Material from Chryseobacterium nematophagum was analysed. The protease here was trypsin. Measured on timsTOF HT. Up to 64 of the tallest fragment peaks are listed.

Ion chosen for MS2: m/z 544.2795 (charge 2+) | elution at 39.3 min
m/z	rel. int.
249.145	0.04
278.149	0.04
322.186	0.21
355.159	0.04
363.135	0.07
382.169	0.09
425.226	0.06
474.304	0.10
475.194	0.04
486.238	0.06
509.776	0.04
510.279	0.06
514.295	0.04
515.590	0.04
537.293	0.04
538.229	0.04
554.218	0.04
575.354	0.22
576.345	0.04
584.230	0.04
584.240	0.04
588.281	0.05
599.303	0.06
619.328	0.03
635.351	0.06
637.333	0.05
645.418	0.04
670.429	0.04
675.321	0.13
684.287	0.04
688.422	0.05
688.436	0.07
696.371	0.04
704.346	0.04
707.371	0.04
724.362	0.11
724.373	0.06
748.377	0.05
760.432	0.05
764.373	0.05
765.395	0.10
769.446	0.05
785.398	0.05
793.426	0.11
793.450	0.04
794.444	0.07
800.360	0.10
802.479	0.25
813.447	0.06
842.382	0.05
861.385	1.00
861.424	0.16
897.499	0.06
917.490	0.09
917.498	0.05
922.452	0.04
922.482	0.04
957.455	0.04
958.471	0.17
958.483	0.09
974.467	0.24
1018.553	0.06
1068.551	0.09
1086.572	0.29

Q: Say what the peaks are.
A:
861.385 y7
974.467 y8
675.321 y5
425.226 y3
588.281 y4
278.149 y2
957.455 y8-NH3

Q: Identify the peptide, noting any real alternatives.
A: IIGESYFMK 99%

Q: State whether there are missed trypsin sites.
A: It has none.

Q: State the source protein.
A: Outer membrane protein assembly factor BamD (bamD, A0A3M7TGE9), residues 254 to 262.